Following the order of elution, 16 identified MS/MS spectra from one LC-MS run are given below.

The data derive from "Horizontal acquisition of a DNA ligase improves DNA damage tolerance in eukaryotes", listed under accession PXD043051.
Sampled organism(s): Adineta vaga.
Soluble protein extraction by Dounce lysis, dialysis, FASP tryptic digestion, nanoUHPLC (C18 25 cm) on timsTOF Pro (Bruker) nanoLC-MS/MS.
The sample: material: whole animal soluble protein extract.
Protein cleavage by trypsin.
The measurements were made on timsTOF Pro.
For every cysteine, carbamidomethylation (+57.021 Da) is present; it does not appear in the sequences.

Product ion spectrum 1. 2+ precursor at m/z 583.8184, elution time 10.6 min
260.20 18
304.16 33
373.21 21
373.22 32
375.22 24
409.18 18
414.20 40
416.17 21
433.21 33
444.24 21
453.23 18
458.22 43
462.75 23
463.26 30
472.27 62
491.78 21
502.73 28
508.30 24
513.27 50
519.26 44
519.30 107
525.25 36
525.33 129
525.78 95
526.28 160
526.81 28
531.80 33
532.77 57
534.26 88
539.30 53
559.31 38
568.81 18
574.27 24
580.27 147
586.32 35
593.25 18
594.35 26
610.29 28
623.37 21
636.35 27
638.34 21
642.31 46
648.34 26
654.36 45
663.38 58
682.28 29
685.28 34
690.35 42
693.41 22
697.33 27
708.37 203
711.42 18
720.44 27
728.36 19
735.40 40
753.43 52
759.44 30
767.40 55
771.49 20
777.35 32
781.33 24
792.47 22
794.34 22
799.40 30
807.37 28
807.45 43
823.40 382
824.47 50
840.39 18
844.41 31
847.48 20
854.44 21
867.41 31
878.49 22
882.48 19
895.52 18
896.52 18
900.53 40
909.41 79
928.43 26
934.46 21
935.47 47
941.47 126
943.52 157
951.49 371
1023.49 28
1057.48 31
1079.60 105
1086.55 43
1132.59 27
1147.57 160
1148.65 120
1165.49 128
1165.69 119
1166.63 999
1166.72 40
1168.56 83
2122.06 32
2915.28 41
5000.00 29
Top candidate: SPSAAVEPPRR
Estimated confidence: 90%
Alternatives: none close
Mods: none; Calculated monoisotopic mass: 1165.6204 Da; Share of listed intensity explained: 27%; Bond coverage: 7 of 10; Observed mass: 1165.622 Da
Assigned peaks:
414.20 → b5
491.78 → y9^2
508.30 → y4-NH3
513.27 → b6
525.33 → y4
636.35 → y5-H2O
642.31 → b7
654.36 → y5
753.43 → y6
807.45 → y7-NH3
824.47 → y7
878.49 → y8-NH3
895.52 → y8
896.52 → y8 M+1
1079.60 → y10
1166.63 → p

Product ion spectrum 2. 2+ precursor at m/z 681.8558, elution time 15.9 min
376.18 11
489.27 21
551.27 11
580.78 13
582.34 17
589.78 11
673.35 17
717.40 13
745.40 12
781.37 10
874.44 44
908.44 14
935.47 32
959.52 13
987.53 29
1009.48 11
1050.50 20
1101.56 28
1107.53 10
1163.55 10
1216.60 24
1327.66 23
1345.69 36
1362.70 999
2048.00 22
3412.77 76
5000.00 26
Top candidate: VRPQTYELNDK
Estimated confidence: 90%
Alternatives: none close
Mods: none; Calculated monoisotopic mass: 1361.6939 Da; Share of listed intensity explained: 79%; Bond coverage: 7 of 10; Observed mass: 1361.697 Da
Assigned peaks:
376.18 → y3
489.27 → y4
582.34 → b5
673.35 → p-NH3^2
717.40 → a6
745.40 → b6
781.37 → y6
874.44 → b7
987.53 → b8
1101.56 → b9
1107.53 → y9
1216.60 → b10
1362.70 → p

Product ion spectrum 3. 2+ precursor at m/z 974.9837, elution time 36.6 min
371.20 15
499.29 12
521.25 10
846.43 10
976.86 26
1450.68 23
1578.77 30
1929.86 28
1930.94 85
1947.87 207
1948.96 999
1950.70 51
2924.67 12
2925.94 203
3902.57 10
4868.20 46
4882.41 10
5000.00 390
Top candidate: EQLKPQGNEYLQSVCR
Estimated confidence: 90%
Alternatives: none close
Mods: only the fixed ones; Calculated monoisotopic mass: 1947.9473 Da; Share of listed intensity explained: 51%; Bond coverage: 4 of 15; Observed mass: 1947.953 Da
Assigned peaks:
371.20 → b3
499.29 → b4
521.25 → y4
846.43 → y14^2
1450.68 → y12
1578.77 → y13
1948.96 → p

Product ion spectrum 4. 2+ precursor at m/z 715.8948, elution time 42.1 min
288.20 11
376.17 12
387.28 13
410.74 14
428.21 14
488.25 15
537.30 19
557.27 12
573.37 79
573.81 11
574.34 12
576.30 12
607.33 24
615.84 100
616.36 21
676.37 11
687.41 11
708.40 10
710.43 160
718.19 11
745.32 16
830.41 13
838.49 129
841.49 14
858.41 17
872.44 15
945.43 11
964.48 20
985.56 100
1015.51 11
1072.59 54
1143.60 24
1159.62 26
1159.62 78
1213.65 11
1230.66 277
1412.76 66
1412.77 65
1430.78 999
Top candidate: SIASSFQHSVVLR
Estimated confidence: 99%
Alternatives: none close
Mods: none; Calculated monoisotopic mass: 1429.7678 Da; Share of listed intensity explained: 83%; Bond coverage: 10 of 12; Observed mass: 1429.775 Da
Assigned peaks:
387.28 → y3
410.74 → y7-H2O^2
428.21 → b5-H2O
573.37 → y5
615.84 → y11^2
710.43 → y6
830.41 → a8
838.49 → y7
858.41 → b8
945.43 → b9
985.56 → y8
1072.59 → y9
1143.60 → b11
1159.62 → y10
1213.65 → y11-NH3
1230.66 → y11
1430.78 → p

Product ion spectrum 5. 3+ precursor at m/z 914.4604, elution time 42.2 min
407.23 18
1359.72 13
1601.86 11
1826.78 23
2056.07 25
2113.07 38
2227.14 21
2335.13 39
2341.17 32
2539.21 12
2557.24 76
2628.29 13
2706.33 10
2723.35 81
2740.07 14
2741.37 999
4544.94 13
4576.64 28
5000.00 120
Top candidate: IASENNGPVEENKPIEELKQDPYK
Estimated confidence: 90%
Alternatives: none close
Mods: none; Calculated monoisotopic mass: 2740.3556 Da; Share of listed intensity explained: 82%; Bond coverage: 9 of 23; Observed mass: 2740.359 Da
Assigned peaks:
407.23 → y3
1359.72 → y11
1601.86 → y13
2056.07 → y17
2113.07 → y18
2227.14 → y19
2335.13 → b21
2341.17 → y20
2539.21 → y22-H2O
2557.24 → y22
2628.29 → y23
2741.37 → p

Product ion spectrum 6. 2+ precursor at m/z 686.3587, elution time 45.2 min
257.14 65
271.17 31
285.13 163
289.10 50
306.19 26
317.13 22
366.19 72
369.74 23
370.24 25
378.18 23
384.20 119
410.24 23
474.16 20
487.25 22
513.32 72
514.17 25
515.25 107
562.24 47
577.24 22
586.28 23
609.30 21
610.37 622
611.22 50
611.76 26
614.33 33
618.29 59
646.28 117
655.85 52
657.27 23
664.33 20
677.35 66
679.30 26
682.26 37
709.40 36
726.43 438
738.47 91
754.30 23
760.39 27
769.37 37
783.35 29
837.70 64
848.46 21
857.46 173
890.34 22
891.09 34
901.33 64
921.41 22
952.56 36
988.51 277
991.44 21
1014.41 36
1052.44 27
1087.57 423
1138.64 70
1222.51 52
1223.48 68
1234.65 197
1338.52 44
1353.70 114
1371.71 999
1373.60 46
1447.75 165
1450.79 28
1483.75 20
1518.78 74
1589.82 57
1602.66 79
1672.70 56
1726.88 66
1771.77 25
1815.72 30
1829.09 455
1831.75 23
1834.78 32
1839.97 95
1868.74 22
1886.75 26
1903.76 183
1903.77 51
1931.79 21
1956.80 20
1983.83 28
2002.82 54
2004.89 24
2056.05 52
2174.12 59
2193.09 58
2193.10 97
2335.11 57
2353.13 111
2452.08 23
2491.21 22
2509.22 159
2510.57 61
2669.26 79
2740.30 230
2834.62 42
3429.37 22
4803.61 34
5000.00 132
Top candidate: HFVMMPQAIAAR
Estimated confidence: 90%
Alternatives: none close
Mods: none; Calculated monoisotopic mass: 1370.6951 Da; Share of listed intensity explained: 40%; Bond coverage: 5 of 11; Observed mass: 1370.703 Da
Assigned peaks:
257.14 → a2
285.13 → b2
366.19 → b3-H2O
378.18 → internal FVM
384.20 → b3
410.24 → internal PQAI
487.25 → a4
515.25 → b4
618.29 → a5
646.28 → b5
677.35 → p-H2O^2
709.40 → y7-NH3
726.43 → y7
857.46 → y8
988.51 → y9
1087.57 → y10
1234.65 → y11
1371.71 → p

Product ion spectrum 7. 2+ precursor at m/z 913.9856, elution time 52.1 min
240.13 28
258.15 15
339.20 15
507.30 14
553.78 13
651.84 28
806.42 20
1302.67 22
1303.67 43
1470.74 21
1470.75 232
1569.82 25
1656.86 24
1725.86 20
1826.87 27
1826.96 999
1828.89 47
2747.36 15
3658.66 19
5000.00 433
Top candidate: AVSVPAPVHYATLCVSR
Estimated confidence: 90%
Alternatives: none close
Mods: only the fixed ones; Calculated monoisotopic mass: 1825.9509 Da; Share of listed intensity explained: 70%; Bond coverage: 6 of 16; Observed mass: 1825.957 Da
Assigned peaks:
240.13 → b3-H2O
258.15 → b3
339.20 → b4-H2O
507.30 → b6-H2O
553.78 → y9^2
651.84 → y11^2
806.42 → y7
1302.67 → y11
1470.75 → y13
1569.82 → y14
1656.86 → y15
1826.96 → p

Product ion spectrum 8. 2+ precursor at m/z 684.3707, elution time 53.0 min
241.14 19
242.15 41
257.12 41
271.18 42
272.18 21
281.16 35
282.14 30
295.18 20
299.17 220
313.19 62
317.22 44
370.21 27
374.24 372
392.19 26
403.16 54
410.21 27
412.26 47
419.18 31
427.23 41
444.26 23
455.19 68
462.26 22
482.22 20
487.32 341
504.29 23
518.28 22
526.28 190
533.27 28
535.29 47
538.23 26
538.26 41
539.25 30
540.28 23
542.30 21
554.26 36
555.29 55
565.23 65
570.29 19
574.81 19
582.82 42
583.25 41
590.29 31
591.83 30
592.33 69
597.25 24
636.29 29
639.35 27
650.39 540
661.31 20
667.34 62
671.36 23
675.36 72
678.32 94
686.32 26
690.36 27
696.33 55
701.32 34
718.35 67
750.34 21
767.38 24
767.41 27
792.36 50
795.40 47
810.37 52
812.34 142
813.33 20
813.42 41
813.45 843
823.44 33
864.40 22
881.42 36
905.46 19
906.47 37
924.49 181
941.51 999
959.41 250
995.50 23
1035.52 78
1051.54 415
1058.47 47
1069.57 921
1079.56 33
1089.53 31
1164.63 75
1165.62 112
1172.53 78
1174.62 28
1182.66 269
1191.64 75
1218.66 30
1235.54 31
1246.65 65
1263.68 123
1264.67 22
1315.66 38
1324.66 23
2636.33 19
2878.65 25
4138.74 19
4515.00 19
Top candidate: NALQQYYIGGLK
Estimated confidence: 99%
Alternatives: none close
Mods: none; Calculated monoisotopic mass: 1366.7245 Da; Share of listed intensity explained: 63%; Bond coverage: 8 of 11; Observed mass: 1366.727 Da
Assigned peaks:
242.15 → internal LQ
257.12 → internal QQ
271.18 → a3
281.16 → b3-H2O
282.14 → b3-NH3
299.17 → b3
313.19 → internal ALQ
317.22 → y3
370.21 → internal LQQ
374.24 → y4
427.23 → b4
455.19 → internal QYY
487.32 → y5
533.27 → internal LQQY
535.29 → y9^2
538.26 → b5-NH3
555.29 → b5
583.25 → internal QQYY
591.83 → y10^2
650.39 → y6
675.36 → p-H2O^2
690.36 → a6
701.32 → b6-NH3
718.35 → b6
813.45 → y7
864.40 → b7-NH3
881.42 → b7
924.49 → y8-NH3
941.51 → y8
1069.57 → y9
1165.62 → y10-NH3
1182.66 → y10

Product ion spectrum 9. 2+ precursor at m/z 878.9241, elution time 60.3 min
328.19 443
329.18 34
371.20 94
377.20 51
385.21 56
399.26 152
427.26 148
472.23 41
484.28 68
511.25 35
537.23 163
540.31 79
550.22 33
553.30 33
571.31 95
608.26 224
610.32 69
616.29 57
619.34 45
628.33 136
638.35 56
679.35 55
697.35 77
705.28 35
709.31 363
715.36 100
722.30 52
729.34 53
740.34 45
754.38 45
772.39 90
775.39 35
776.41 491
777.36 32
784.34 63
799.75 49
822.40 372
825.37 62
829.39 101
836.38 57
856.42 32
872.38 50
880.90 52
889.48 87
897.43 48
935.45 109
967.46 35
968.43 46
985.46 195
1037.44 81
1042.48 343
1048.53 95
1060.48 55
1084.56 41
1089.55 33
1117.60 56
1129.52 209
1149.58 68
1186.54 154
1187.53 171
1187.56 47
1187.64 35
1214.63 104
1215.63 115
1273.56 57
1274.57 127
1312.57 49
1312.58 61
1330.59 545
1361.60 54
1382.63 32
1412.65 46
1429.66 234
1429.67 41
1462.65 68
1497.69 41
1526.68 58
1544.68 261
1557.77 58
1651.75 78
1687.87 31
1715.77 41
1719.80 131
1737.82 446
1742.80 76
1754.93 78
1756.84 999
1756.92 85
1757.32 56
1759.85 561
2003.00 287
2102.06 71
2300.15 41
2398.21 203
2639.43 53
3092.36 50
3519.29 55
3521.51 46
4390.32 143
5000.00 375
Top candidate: VLDVGSGSGYLTACMAR
Estimated confidence: 99%
Alternatives: none close
Mods: only the fixed ones; Calculated monoisotopic mass: 1755.8284 Da; Share of listed intensity explained: 52%; Bond coverage: 14 of 16; Observed mass: 1755.834 Da
Assigned peaks:
328.19 → b3
377.20 → y3
385.21 → internal LDVG
399.26 → a4
427.26 → b4
484.28 → b5
537.23 → y4
553.30 → b6-H2O
571.31 → b6
608.26 → y5
610.32 → b7-H2O
628.33 → b7
697.35 → b8-H2O
709.31 → y6
715.36 → b8
754.38 → b9-H2O
772.39 → b9
822.40 → y7
829.39 → y16^2
935.45 → b10
967.46 → y8-H2O
968.43 → y8-NH3
985.46 → y8
1042.48 → y9
1048.53 → b11
1129.52 → y10
1149.58 → b12
1186.54 → y11
1273.56 → y12
1312.58 → y13-H2O
1330.59 → y13
1412.65 → y14-NH3
1429.66 → y14
1526.68 → y15-H2O
1544.68 → y15
1756.84 → p

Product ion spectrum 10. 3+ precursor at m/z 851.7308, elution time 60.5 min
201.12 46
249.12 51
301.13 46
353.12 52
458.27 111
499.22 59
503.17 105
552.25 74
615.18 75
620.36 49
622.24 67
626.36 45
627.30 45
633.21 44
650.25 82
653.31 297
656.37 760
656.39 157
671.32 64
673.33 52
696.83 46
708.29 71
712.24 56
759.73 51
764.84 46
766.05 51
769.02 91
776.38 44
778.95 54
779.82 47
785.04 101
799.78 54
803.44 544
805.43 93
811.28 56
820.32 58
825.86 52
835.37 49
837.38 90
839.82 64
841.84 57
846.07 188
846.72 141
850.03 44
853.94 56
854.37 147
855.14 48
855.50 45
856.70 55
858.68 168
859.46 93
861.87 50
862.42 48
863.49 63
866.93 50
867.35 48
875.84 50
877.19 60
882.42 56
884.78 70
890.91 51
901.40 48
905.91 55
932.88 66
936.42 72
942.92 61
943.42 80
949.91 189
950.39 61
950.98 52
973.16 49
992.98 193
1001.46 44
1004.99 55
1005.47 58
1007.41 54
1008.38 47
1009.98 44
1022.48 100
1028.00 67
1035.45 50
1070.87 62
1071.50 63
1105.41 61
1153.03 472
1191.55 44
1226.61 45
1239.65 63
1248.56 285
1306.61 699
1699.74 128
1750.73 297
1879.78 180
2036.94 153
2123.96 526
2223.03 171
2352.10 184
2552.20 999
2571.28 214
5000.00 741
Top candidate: TFYSAVGNHEAAPCNMFPTPSVR
Estimated confidence: 90%
Alternatives: none close
Mods: only the fixed ones; Calculated monoisotopic mass: 2552.1577 Da; Share of listed intensity explained: 35%; Bond coverage: 8 of 22; Observed mass: 2552.171 Da
Assigned peaks:
249.12 → b2
458.27 → y4
499.22 → b4
503.17 → internal PCNM
552.25 → b5-H2O
653.31 → y11^2
656.37 → y6
769.02 → y21^3
803.44 → y7
867.35 → b16-NH3^2
905.91 → y16-NH3^2
942.92 → y17^2
943.42 → y17^2 M+1
1028.00 → y19^2
1071.50 → y20^2
1153.03 → y21^2
1248.56 → b12
1750.73 → b16
1879.78 → b17-H2O
2036.94 → y19-H2O
2123.96 → y20-H2O

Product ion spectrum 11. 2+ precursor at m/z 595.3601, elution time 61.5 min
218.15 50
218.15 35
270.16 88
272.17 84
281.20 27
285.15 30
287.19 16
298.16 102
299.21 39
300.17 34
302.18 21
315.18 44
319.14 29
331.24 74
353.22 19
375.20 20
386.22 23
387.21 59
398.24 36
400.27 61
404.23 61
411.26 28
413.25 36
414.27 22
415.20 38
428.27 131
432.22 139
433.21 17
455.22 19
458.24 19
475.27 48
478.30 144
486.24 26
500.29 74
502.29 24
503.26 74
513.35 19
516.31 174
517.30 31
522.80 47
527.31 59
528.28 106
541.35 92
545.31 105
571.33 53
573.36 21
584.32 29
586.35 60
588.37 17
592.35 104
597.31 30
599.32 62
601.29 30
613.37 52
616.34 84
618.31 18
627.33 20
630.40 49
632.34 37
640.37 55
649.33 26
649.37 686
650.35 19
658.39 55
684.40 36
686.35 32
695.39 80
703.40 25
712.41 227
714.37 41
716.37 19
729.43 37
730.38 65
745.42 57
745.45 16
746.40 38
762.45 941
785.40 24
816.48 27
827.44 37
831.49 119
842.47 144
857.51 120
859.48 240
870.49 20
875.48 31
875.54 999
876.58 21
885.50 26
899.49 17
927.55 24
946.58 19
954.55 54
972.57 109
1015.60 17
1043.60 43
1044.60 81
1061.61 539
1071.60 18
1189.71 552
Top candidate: KWILGNFLAK
Estimated confidence: 99%
Alternatives: none close
Mods: none; Calculated monoisotopic mass: 1188.7019 Da; Share of listed intensity explained: 70%; Bond coverage: 9 of 9; Observed mass: 1188.706 Da
Assigned peaks:
218.15 → y2
272.17 → internal WI-CO
287.19 → a2
298.16 → b2-NH3
300.17 → internal WI
315.18 → b2
319.14 → internal GNF
331.24 → y3
375.20 → internal NFL
398.24 → internal ILGN
400.27 → a3
413.25 → internal WIL
428.27 → b3
432.22 → internal LGNF
478.30 → y4
513.35 → a4
522.80 → y9-NH3^2
541.35 → b4
586.35 → p-H2O^2
592.35 → y5
632.34 → y6-NH3
649.37 → y6
695.39 → b6-NH3
712.41 → b6
745.42 → y7-NH3
762.45 → y7
831.49 → a7
842.47 → b7-NH3
859.48 → b7
875.54 → y8
954.55 → b8-H2O
972.57 → b8
1043.60 → b9
1044.60 → y9-NH3
1061.61 → y9
1189.71 → p

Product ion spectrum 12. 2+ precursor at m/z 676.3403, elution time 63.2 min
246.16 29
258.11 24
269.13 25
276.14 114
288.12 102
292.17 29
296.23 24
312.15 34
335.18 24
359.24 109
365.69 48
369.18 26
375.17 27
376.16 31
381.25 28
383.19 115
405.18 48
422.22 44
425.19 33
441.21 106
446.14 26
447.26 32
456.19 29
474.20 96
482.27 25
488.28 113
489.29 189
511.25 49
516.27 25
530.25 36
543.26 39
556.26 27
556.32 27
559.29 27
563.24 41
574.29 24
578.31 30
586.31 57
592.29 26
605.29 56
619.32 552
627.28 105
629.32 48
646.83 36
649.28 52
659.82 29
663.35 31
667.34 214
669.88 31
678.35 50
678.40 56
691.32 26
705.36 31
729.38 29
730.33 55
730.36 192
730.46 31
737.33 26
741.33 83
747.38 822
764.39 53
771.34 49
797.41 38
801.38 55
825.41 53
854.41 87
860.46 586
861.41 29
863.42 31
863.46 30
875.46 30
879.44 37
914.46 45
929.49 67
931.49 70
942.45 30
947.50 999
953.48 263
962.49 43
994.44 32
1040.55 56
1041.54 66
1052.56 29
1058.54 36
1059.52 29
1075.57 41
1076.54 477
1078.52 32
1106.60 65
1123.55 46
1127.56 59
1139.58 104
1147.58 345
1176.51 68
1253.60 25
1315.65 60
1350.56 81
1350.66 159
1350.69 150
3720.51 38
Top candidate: GFAESLQMELAR
Estimated confidence: 99%
Alternatives: none close
Mods: none; Calculated monoisotopic mass: 1350.6602 Da; Share of listed intensity explained: 56%; Bond coverage: 9 of 11; Observed mass: 1350.666 Da
Assigned peaks:
246.16 → y2
276.14 → b3
288.12 → internal AES
359.24 → y3
405.18 → b4
422.22 → y7-NH3^2
474.20 → b5-H2O
488.28 → y4
530.25 → y9-NH3^2
574.29 → y10^2
605.29 → b6
619.32 → y5
667.34 → p-H2O^2
729.38 → y6-H2O
730.36 → y6-NH3
747.38 → y6
860.46 → y7
929.49 → y8-H2O
947.50 → y8
1058.54 → y9-H2O
1059.52 → y9-NH3
1076.54 → y9
1147.58 → y10

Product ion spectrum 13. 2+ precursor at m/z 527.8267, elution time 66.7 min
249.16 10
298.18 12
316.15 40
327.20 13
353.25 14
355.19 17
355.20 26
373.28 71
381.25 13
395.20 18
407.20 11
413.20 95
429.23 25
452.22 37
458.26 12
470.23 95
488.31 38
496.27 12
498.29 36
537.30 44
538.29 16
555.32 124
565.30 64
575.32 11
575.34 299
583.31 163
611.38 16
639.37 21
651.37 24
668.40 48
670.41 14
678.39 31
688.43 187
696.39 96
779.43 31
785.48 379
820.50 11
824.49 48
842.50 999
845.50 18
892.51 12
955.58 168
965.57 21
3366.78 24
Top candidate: VLGPISDILK
Estimated confidence: 99%
Alternatives: none close
Mods: none; Calculated monoisotopic mass: 1053.6434 Da; Share of listed intensity explained: 70%; Bond coverage: 7 of 9; Observed mass: 1053.639 Da
Assigned peaks:
298.18 → internal PIS
316.15 → internal ISD
355.20 → internal GPIS
373.28 → y3
381.25 → internal LGPI
413.20 → internal PISD
429.23 → internal ISDI
488.31 → y4
575.34 → y5
639.37 → internal PISDIL
688.43 → y6
785.48 → y7
824.49 → y8-H2O
842.50 → y8
955.58 → y9

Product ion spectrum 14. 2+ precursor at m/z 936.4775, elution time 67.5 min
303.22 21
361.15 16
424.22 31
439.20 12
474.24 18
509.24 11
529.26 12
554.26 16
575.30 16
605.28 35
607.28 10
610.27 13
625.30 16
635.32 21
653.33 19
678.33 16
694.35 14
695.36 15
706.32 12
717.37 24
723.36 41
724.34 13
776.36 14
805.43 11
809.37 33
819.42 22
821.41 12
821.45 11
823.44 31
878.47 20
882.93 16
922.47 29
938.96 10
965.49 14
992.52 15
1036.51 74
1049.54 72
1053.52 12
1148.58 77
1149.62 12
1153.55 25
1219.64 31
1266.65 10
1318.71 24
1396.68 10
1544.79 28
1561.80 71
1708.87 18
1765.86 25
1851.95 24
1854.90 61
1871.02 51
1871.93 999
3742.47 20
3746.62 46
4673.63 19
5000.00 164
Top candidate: FTSAFVAVGNGQGLVGYGK
Estimated confidence: 90%
Alternatives: none close
Mods: none; Calculated monoisotopic mass: 1870.9577 Da; Share of listed intensity explained: 12%; Bond coverage: 7 of 18; Observed mass: 1870.940 Da
Assigned peaks:
424.22 → y4
554.26 → b5
635.32 → b6-H2O
653.33 → b6
805.43 → b8-H2O
821.45 → y8
823.44 → b8
878.47 → y9
992.52 → y10
1049.54 → y11
1219.64 → y13
1318.71 → y14

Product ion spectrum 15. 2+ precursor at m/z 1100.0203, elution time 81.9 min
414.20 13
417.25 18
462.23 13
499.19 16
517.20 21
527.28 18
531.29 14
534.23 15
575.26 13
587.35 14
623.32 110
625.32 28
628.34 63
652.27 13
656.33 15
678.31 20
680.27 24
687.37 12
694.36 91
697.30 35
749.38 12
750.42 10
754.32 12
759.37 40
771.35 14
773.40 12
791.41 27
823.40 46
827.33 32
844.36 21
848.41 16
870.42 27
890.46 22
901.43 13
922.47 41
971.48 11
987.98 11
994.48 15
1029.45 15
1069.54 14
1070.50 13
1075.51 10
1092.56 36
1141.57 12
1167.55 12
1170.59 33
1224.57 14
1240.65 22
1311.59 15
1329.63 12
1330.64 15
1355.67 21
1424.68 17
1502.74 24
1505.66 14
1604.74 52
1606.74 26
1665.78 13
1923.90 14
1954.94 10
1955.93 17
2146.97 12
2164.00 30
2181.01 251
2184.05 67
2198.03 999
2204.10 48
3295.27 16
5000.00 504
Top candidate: LEGNLEDVTSFDEYAVEIR
Estimated confidence: 90%
Alternatives: none close
Mods: none; Calculated monoisotopic mass: 2198.0379 Da; Share of listed intensity explained: 6%; Bond coverage: 11 of 18; Observed mass: 2198.026 Da
Assigned peaks:
414.20 → b4
417.25 → y3
527.28 → b5
587.35 → y5
656.33 → b6
750.42 → y6
754.32 → b7-NH3
771.35 → b7
870.42 → b8
971.48 → b9
994.48 → y8
1141.57 → y9
1329.63 → y11
1330.64 → y11 M+1

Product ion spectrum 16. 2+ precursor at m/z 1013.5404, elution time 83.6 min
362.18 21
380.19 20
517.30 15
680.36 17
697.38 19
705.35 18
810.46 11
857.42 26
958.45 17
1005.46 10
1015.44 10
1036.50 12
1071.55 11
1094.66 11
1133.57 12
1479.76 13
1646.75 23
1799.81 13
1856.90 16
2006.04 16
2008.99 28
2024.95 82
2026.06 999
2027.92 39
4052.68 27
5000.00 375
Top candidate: HIEPDIWQLTIYGAIEK
Estimated confidence: 90%
Alternatives: none close
Mods: none; Calculated monoisotopic mass: 2025.0571 Da; Share of listed intensity explained: 59%; Bond coverage: 4 of 16; Observed mass: 2025.066 Da
Assigned peaks:
362.18 → b3-H2O
380.19 → b3
517.30 → y5
680.36 → y6
705.35 → b6
2026.06 → p